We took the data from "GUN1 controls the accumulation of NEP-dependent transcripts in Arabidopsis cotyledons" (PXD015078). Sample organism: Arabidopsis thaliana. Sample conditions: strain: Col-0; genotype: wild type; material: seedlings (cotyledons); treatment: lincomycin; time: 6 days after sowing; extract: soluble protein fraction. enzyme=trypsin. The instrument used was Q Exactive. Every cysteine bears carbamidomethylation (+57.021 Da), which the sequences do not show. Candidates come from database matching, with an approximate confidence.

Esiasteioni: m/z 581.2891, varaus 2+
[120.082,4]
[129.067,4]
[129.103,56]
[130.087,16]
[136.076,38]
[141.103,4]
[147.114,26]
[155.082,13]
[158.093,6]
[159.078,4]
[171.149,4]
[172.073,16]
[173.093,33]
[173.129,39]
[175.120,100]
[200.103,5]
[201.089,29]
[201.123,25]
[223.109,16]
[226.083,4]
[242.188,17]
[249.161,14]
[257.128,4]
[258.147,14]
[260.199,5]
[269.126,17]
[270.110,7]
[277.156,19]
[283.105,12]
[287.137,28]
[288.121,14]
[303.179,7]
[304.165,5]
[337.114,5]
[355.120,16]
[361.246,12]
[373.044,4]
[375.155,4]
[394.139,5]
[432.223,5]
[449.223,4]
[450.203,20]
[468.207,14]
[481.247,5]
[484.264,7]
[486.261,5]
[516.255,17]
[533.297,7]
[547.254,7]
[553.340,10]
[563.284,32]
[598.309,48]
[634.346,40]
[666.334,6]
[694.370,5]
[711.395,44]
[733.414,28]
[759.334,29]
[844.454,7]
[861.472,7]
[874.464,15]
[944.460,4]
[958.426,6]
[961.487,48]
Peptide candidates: {"AESYLNTAHR": "99%"}
Modifications: none
Calculated mass: 1160.5574 Da
Matched intensity: 42%
Bonds covered: 6 of 9
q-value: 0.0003
Neutral mass: 1160.564 Da
Order taken from the database: A1-E2, T7-H9
Fragment assignments: 175.120 is y1, 484.264 is y4, 598.309 is y5, 711.395 is y6, 874.464 is y7, 961.487 is y8, 481.247 is y8(2+), 201.089 is b2, 288.121 is b3, 158.093 is y1-17, 694.370 is y6-17, 944.460 is y8-17, 270.110 is b3-18, 173.093 is a2, 269.126 is NTA-18 internal, 287.137 is NTA internal, 136.076 is immonium Y